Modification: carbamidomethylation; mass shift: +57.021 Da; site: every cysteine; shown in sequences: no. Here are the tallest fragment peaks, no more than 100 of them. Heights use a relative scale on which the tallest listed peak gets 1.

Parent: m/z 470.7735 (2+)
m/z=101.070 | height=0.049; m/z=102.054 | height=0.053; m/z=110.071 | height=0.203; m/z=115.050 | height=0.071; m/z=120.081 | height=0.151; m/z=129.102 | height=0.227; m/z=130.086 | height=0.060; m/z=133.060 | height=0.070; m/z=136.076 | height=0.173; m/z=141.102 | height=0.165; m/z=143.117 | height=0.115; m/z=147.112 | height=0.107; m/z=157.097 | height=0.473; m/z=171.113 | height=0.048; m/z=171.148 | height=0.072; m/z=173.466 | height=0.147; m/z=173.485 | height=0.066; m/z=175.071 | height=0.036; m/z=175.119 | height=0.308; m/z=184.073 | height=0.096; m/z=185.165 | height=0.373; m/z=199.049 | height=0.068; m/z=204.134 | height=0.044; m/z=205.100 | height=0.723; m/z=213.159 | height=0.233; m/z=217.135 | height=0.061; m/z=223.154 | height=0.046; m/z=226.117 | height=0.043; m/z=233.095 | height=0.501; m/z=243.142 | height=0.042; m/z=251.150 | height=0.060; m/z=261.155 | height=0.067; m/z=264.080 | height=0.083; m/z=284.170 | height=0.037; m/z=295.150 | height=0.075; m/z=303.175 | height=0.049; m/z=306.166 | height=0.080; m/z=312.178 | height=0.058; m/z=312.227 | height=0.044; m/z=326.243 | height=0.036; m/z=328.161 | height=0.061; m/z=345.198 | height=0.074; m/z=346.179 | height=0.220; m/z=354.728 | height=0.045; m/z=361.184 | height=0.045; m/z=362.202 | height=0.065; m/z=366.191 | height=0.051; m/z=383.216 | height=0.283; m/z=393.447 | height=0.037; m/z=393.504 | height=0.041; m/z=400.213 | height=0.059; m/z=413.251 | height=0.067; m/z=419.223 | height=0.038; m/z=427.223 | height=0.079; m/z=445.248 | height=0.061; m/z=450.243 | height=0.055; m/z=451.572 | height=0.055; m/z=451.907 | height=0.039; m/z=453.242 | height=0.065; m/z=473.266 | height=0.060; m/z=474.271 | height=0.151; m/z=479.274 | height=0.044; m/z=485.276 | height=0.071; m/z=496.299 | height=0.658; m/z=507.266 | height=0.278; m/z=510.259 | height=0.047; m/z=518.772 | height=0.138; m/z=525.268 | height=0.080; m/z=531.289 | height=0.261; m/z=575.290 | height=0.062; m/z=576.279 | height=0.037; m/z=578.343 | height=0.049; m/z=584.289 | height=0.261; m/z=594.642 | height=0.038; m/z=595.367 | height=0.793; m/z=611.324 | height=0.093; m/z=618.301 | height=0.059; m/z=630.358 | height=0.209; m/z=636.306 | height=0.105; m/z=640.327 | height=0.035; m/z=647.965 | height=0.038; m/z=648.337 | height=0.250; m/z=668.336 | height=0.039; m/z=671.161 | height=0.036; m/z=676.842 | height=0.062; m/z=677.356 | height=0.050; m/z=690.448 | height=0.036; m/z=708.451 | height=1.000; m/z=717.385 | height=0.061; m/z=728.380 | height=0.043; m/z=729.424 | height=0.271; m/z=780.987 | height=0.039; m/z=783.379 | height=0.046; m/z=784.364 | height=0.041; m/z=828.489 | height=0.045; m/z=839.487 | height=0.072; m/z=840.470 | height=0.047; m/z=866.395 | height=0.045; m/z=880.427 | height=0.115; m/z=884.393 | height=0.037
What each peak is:
110.071 → Imm-H
175.119 → y1+
185.165 → int(LV-CO)
205.100 → a2+
213.159 → int(LV)
233.095 → b2+
295.150 → y2-NH3+
312.178 → y2+
326.243 → int(LVI)
346.179 → b3+
354.728 → y6++
366.191 → y3-NH3+
383.216 → y3+
445.248 → b4+
479.274 → y4-NH3+
496.299 → y4+
578.343 → y5-NH3+
595.367 → y5+
708.451 → y6+
839.487 → y7+
Peptide candidates:
  TMLVIAHR 0.99
Calculated mass: 939.5324 Da
Mass error: +0.0 ppm
Matched intensity: 45%
Bond coverage: 7 of 7
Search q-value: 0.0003
From protein: Antigen peptide transporter 2 (Tap2, P36371)
Location: 654-661
Taxon: Mus musculus
Neutral mass: 939.532 Da
Order taken from the database: none

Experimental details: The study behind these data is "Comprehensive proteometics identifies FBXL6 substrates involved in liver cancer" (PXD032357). Taxon: Mus musculus. Sample conditions: material: liver tissue; health: hepatocellular carcinoma. Proteins were digested with trypsin. Spectra were acquired by HCD fragmentation; the instrument was Orbitrap Fusion.